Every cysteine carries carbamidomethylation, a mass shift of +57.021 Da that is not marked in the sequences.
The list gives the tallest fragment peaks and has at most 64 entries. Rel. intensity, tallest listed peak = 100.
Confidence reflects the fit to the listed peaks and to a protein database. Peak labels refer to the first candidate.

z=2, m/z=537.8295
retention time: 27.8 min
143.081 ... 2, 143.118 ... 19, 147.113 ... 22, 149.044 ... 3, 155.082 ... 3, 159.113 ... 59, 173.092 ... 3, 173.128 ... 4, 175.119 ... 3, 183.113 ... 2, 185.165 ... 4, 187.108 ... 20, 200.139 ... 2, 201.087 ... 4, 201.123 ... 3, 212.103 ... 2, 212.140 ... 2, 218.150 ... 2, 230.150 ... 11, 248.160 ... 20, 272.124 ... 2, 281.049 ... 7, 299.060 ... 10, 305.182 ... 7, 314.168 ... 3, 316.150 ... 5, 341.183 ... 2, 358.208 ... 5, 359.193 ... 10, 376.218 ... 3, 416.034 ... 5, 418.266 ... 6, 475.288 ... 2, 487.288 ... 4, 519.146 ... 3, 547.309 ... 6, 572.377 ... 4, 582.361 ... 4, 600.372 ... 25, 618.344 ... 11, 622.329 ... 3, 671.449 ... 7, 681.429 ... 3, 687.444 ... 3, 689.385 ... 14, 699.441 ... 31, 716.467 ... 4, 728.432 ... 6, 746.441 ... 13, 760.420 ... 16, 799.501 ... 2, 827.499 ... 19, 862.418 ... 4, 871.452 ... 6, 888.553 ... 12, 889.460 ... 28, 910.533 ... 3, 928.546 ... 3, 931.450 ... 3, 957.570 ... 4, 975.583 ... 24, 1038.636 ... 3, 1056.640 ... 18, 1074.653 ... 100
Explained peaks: 1074.653 p; 699.441 b7; 600.372 y5-NH3; 975.583 y9; 147.113 y1; 248.160 y2; 827.499 b8; 230.150 y2-H2O; 359.193 b4; 671.449 a7; 358.208 y3-H2O; 173.128 a2; 957.570 y9-H2O; 716.467 y6; 487.288 y4-NH3; 910.533 b9-H2O; 376.218 y3; 681.429 b7-H2O; 201.123 b2; 928.546 b9; 799.501 a8; 341.183 b4-H2O; 183.113 b2-H2O
Match: VTTGVLKQTK (very strong, 99%)
Modifications: none
Cleavages seen: 6 of 9
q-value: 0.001
Protein: Histone H1.0 (H1-0, P07305)
Protein's organism: Homo sapiens
Neutral mass: 1073.644 Da
Specificity: one end was not made by the enzyme
Order not shown by the fragments: T3-G4, V5-K7

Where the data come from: Taxonomy: Homo sapiens. The sample: material: laser-microdissected glomeruli (FFPE kidney biopsy); clinical group: C3 glomerulonephritis. The digest was prepared with trypsin.